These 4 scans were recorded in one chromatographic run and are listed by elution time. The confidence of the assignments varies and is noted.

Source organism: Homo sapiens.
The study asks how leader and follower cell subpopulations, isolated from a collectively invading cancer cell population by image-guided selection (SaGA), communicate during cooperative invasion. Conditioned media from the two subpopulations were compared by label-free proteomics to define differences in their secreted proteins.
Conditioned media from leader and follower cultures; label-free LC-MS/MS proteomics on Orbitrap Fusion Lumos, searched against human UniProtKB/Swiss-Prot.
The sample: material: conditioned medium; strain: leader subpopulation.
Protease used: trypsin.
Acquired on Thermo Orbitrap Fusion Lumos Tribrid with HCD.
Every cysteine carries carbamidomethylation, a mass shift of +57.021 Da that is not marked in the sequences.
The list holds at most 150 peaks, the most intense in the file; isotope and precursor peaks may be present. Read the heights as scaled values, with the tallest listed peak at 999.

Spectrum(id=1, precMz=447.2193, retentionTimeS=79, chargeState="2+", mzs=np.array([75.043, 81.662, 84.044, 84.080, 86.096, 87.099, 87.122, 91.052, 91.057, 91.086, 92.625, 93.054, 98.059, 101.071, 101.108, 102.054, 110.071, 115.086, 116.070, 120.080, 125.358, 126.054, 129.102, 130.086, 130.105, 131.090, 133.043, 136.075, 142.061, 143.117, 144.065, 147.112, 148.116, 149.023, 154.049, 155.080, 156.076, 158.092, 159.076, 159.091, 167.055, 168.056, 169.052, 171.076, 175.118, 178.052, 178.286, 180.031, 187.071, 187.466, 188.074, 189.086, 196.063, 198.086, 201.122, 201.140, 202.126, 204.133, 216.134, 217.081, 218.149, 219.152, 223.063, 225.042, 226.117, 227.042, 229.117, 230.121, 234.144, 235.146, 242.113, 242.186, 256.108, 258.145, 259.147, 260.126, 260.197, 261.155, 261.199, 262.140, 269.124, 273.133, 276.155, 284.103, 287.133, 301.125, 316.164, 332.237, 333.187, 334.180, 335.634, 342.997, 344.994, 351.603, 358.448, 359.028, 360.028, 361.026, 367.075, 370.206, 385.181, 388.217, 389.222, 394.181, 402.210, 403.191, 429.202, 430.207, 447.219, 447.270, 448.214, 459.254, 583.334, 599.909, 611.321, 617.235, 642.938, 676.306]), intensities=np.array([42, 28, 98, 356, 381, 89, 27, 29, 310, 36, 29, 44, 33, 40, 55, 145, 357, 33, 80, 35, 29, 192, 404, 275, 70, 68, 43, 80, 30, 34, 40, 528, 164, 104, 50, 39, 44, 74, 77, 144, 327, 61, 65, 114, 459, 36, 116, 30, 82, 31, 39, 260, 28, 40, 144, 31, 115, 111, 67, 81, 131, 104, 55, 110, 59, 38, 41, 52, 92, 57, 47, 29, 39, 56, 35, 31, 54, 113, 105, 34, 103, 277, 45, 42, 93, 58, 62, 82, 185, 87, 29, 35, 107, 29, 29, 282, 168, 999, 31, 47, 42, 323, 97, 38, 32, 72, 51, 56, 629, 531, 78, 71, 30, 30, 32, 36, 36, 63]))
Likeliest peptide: no peptide assigned
Observed mass: 892.424 Da

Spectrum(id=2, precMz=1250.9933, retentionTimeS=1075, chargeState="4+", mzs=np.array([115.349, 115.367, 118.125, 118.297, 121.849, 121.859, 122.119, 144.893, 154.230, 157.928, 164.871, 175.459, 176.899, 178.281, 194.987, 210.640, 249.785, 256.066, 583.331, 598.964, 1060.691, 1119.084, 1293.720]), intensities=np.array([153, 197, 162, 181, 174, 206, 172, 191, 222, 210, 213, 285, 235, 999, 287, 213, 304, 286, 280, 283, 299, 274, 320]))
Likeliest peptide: not identified
Observed mass: 4999.944 Da

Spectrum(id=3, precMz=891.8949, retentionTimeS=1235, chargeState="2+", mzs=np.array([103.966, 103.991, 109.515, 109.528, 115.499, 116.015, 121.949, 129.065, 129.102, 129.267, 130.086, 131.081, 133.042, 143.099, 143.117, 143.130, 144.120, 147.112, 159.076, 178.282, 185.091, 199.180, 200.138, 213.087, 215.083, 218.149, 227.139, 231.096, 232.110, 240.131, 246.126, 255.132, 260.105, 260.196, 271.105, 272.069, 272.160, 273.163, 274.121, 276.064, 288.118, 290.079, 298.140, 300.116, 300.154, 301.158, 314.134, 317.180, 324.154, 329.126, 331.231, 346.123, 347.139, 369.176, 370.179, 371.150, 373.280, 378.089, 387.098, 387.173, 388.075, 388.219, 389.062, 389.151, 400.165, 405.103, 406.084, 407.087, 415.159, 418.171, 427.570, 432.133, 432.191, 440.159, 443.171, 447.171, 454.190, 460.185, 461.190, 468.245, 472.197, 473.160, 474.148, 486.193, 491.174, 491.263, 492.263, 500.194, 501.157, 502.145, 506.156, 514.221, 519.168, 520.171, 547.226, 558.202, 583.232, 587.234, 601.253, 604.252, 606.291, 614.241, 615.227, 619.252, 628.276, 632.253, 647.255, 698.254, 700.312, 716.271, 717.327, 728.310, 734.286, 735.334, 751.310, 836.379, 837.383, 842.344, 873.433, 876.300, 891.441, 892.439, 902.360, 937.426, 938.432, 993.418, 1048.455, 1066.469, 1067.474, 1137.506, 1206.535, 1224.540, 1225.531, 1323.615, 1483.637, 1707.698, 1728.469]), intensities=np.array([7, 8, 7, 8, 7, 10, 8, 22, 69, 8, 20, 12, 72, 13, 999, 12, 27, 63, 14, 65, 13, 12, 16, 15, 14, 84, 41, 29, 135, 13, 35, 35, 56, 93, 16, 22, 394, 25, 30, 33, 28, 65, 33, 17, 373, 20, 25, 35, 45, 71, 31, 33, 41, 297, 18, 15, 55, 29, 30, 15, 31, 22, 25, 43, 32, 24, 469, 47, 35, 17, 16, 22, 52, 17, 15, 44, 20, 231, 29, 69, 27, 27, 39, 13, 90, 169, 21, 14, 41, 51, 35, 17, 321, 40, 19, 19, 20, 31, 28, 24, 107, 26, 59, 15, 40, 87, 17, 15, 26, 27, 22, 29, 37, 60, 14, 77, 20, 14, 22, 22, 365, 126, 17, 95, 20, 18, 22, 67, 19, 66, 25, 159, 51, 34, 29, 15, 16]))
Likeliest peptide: not identified
Observed mass: 1781.775 Da

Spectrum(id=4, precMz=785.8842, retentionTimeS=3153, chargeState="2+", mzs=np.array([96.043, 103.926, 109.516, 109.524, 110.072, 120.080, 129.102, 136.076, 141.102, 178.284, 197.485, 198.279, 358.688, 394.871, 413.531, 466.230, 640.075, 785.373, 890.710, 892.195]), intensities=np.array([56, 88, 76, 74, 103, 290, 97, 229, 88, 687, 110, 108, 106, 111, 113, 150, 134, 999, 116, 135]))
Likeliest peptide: unknown
Observed mass: 1569.754 Da